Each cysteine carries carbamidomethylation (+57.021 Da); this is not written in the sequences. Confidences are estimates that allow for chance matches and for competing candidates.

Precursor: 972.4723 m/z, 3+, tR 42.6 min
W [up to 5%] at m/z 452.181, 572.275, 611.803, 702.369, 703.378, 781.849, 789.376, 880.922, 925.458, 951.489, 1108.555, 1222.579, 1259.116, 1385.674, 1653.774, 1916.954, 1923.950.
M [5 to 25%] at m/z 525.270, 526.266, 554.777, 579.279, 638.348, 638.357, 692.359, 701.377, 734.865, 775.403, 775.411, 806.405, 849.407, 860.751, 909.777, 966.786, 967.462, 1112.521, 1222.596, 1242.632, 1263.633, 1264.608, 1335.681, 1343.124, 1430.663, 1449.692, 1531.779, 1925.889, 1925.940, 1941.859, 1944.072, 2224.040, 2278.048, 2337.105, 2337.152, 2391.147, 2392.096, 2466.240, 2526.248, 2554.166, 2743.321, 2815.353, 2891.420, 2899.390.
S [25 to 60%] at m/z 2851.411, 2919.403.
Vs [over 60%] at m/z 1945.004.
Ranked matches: {"TAYDKINTNLEGEMLNSM(+15.99)VHLYQSK": "99%"}
Molecular formula: C125H199N33O43S2; Theoretical neutral mass: 2914.3841 Da; Bond coverage: 14 of 24; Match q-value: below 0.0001; Observed mass: 2914.395 Da; Order not shown by the fragments: T1-A2, D4-K5, T8-E11, G12-E13, S17-V19, Q23-K25
Peak annotations: 525.270 y4, 554.777 y9 2+, 579.279 b5, 611.803 y10 2+, 638.348 y5, 692.359 b6, 775.411 y6, 781.849 b14-H2O 2+, 789.376 b7-NH3, 806.405 b7, 860.751 y22 3+, 966.786 precursor-NH3 3+, 1108.555 y9, 1112.521 y19 2+, 1222.596 y10, 1263.633 b11, 1335.681 y11, 1449.692 b13, 2224.040 y19, 2278.048 b20, 2337.105 y20, 2391.147 b21, 2554.166 b22, 2743.321 y23

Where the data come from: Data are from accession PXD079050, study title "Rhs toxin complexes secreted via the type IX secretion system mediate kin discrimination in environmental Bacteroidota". Source organism: Chryseobacterium nematophagum. Experimental condition: material: culture supernatant (secreted proteins); time: overnight culture; extract: TCA precipitation. The proteins underwent trypsin digestion. Measured on timsTOF HT.